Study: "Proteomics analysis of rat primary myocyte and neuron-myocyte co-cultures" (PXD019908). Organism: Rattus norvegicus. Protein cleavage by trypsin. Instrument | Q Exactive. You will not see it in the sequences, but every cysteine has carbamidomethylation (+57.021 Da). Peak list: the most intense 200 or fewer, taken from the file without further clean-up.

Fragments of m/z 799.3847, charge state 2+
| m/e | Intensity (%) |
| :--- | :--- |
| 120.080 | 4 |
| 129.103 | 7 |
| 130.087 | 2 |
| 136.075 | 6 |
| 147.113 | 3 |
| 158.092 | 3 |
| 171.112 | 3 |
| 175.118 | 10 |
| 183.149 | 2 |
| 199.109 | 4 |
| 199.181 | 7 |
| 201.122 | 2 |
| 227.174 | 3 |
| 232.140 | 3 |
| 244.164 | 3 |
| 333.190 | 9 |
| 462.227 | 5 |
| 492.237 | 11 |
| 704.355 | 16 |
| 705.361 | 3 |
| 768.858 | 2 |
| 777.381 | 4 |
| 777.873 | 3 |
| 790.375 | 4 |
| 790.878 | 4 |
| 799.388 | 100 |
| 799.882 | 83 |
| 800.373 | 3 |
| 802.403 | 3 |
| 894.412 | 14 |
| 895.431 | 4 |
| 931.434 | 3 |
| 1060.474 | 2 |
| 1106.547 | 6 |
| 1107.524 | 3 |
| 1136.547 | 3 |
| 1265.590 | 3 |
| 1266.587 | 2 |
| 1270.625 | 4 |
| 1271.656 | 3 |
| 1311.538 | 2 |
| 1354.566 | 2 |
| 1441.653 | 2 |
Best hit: TPEPLEEGLAEEAGR
How sure: firm
Molecular formula: C67H108N18O27
Theoretical neutral mass: 1596.7631 Da
Precursor error: -5.2 ppm
Intensity explained: 38%
Bond coverage: 5 of 14
Observed mass: 1596.755 Da
Fragment ions:
- y1-17, 158.092
- a2, 171.112
- y1, 175.118
- b2, 199.109
- y2, 232.140
- p-18^2, 790.375
- p-18^2 isotope, 790.878
- p^2, 799.388
- y8, 802.403
- y12, 1270.625